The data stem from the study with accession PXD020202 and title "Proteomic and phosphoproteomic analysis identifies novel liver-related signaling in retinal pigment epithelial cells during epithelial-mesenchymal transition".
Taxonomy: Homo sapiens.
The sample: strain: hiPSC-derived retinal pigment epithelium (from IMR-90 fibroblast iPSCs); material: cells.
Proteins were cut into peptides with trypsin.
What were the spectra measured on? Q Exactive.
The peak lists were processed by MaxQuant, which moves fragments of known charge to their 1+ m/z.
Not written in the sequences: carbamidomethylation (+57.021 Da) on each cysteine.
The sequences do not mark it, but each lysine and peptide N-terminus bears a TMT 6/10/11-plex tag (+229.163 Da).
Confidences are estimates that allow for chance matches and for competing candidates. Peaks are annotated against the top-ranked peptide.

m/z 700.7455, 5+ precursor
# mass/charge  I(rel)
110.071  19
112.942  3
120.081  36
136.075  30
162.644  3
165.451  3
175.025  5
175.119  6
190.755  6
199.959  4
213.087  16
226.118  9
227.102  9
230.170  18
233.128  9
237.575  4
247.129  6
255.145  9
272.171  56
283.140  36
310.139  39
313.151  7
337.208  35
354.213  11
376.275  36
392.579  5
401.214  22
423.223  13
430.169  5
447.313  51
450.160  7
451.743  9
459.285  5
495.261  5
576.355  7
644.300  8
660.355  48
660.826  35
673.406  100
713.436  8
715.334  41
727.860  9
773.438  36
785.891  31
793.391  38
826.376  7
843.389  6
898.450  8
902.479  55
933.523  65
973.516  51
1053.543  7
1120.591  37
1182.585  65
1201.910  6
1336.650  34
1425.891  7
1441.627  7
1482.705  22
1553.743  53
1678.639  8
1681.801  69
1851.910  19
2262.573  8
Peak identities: b12 at 1681.801 | b8 at 1182.585 | y2 at 272.171 | b11 at 1553.743 | b4-H2O at 660.355 | y6 at 715.334 | PPD internal at 310.139 | b5 at 793.391 | immonium F at 120.081 | y12 at 1336.650 | immonium Y at 136.075 | y3 at 401.214 | b10 at 1482.705 | b14 at 1851.910 | immonium H at 110.071 | tag ion at 230.170 | PD internal at 213.087 | PPDL internal at 423.223 | QP internal at 226.118 | EP internal at 227.102 | y2-NH3 at 255.145 | y5 at 644.300 | PSQ internal at 313.151 | b7 at 1053.543 | y7 at 843.389 | y1 at 175.119 | EHY internal at 430.169
Putative peptide: DYLGDFIEHYAQLGPSQPPDLAQAQDEPR, very strong
Explained intensity: 49%
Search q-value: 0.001
Protein match: Transcriptional activator protein Pur-alpha (PURA, Q00577)
Measured neutral mass: 3498.691 Da
Residues whose order the peaks leave open: D1-D5, F6-I7, H9-Y10, L13-G14, P15-Q17, P18-A22, Q25-D26